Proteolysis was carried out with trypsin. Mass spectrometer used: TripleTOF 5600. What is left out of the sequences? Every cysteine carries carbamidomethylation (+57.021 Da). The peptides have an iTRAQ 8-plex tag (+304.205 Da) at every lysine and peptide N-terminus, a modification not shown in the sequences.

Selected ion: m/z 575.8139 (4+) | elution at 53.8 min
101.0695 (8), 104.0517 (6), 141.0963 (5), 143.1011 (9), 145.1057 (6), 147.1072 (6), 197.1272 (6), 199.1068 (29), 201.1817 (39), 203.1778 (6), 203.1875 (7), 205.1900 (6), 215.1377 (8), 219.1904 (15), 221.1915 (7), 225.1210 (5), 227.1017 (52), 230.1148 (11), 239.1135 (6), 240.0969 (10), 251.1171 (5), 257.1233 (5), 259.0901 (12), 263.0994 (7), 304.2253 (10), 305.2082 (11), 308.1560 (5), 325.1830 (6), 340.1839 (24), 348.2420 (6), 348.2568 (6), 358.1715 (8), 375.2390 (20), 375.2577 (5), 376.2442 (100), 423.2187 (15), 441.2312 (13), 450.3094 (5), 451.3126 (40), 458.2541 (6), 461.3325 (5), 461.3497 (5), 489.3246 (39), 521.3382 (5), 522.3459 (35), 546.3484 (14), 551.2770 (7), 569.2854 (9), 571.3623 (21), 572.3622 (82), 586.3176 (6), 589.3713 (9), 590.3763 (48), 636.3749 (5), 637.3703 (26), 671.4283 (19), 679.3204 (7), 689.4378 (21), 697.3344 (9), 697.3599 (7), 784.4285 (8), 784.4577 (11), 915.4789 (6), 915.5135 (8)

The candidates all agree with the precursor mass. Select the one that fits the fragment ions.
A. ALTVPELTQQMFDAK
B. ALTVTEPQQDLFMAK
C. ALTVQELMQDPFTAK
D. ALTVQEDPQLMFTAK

The answer is A, ALTVPELTQQMFDAK.

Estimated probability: 99%
Interpreted peaks:
y1	451.3126
y2	522.3459
y3	637.3703
y4	784.4577
y5	915.4789
y5++	458.2541
y7++	586.3176
b1	376.2442
b2	489.3246
b3	590.3763
b4	689.4378
b3-H2O	572.3622
b4-H2O	671.4283
a1	348.2568
a2	461.3325
int(VP)	197.1272
int(PE-CO)	199.1068
int(LT)	215.1377
int(PE)	227.1017
int(QQ)	257.1233
int(FD)	263.0994
int(PEL)	340.1839
int(PELT)	441.2312
int(PELTQ)	569.2854
imm. Q	101.0695
imm. M	104.0517
tag ion	305.2082